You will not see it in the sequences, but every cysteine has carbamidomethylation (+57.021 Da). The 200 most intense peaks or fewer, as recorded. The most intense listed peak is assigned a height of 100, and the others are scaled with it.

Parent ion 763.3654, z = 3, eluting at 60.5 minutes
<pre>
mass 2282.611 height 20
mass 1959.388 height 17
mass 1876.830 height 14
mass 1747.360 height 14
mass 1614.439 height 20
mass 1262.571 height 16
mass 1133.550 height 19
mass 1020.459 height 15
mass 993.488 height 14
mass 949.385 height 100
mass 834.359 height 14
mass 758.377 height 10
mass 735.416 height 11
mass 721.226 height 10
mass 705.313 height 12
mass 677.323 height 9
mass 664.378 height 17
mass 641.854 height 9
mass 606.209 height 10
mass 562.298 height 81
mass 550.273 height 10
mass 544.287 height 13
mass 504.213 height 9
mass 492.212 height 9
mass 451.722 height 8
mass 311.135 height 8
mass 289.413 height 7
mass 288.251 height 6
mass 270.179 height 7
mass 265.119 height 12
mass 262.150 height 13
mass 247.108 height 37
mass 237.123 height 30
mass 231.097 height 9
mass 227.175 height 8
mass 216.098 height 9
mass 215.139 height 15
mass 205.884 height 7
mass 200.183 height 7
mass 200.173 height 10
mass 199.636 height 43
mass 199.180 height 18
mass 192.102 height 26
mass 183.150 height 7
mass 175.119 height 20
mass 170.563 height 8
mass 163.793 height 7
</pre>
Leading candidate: LITAHQAFENTLDEAENESR (90%)
PTMs: none; Chemical formula: C96H150N28O37; Precursor error: +1.2 ppm; Observed mass: 2287.074 Da
Fragment matches:
949.385 → y8
175.119 → y1
199.180 → a2
664.378 → b6
834.359 → y7
262.150 → y2
705.313 → y6
735.416 → b7
492.212 → internal FENT
227.175 → b2

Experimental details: The sample was taken from Schistosoma mansoni. Conditions of this sample: material: esophageal fragment of adult worm; time: adult, 45 days after mouse infection. Enzyme: trypsin. What were the spectra measured on? Q Exactive HF.